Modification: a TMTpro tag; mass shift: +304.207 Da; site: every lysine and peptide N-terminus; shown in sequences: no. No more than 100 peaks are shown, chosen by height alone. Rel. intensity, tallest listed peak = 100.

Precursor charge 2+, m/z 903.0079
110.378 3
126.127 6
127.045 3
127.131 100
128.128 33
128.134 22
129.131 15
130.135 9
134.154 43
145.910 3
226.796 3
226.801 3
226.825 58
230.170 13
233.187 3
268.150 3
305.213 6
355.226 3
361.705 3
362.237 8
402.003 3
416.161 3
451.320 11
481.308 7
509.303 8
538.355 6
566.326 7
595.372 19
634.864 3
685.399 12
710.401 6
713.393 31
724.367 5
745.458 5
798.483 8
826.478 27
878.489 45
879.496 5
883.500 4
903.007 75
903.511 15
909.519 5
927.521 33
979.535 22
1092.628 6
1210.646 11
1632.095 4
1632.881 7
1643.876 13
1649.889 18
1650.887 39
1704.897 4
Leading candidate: GFGFITPADGSK (99%)
Mods: only the fixed ones
Theoretical neutral mass: 1804.0016 Da
Precursor mass error: -0.2 ppm
Bond coverage: 10 of 11
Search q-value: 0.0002
Residues whose order the peaks leave open: P7-A8
Annotation:
* 451.320 = y1
* 538.355 = y2
* 595.372 = y3
* 710.401 = y4
* 878.489 = y6
* 979.535 = y7
* 1092.628 = y8
* 362.237 = b1
* 509.303 = b2
* 566.326 = b3
* 713.393 = b4
* 826.478 = b5
* 927.521 = b6
* 1210.646 = b9
* 909.519 = b6-H2O
* 481.308 = a2
* 685.399 = a4
* 798.483 = a5
* 903.007 = precursor²⁺
* 305.213 = cleaved tag
* 126.127 = reporter ion
* 127.131 = reporter ion
* 128.128 = reporter ion
* 128.134 = reporter ion
* 129.131 = reporter ion
* 130.135 = reporter ion
* 134.154 = reporter ion
* 879.496 = y6 13C
* 903.511 = precursor²⁺ 13C

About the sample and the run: Proteins were cut into peptides with trypsin. The peptides were measured on Orbitrap Fusion Lumos.